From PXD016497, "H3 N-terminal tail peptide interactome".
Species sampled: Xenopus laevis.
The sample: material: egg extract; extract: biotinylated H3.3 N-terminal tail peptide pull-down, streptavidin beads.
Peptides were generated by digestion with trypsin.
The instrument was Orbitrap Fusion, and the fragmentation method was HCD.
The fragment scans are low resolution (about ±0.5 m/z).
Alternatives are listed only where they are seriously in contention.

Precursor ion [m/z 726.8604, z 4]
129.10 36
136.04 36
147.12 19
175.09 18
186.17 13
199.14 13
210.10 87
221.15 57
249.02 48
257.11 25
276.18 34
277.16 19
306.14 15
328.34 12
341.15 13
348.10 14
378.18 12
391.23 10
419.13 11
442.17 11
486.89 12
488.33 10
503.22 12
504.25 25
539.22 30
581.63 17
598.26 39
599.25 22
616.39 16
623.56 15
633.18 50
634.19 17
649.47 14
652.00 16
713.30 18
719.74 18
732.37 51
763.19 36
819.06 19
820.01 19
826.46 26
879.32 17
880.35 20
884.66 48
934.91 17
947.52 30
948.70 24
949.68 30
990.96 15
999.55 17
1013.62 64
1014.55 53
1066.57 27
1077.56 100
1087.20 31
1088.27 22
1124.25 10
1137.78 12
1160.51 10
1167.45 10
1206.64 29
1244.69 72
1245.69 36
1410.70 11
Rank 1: NLQRLEELEERDLEEEFVEQTQK (firm)
Formula: C123H198N34O47
Share of listed intensity explained: 31%
Bonds covered: 9 of 22
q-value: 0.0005
Precursor neutral mass: 2903.412 Da
Marked peaks:
129.10 36 y1-H2O
136.04 36 ?
147.12 19 y1
175.09 18 ?
186.17 13 ?
199.14 13 ?
210.10 87 b2-H2O
221.15 57 ?
249.02 48 ?
257.11 25 y2-H2O or b4++
276.18 34 ?
277.16 19 ?
306.14 15 ?
328.34 12 ?
341.15 13 ?
348.10 14 ?
378.18 12 ?
391.23 10 ?
419.13 11 ?
442.17 11 b7++
486.89 12 ?
488.33 10 ?
503.22 12 ?
504.25 25 y4
539.22 30 ?
581.63 17 ?
598.26 39 ?
599.25 22 ?
616.39 16 ?
623.56 15 ?
633.18 50 y5
634.19 17 y5 isotope
649.47 14 ?
652.00 16 ?
713.30 18 ?
719.74 18 ?
732.37 51 y6
763.19 36 b12++
819.06 19 ?
820.01 19 ?
826.46 26 ?
879.32 17 y7
880.35 20 ?
884.66 48 b14++
934.91 17 ?
947.52 30 ?
948.70 24 ?
949.68 30 ?
990.96 15 ?
999.55 17 ?
1013.62 64 b16++
1014.55 53 ?
1066.57 27 ?
1077.56 100 ?
1087.20 31 b17++
1088.27 22 ?
1124.25 10 ?
1137.78 12 ?
1160.51 10 ?
1167.45 10 ?
1206.64 29 ?
1244.69 72 ?
1245.69 36 ?
1410.70 11 b11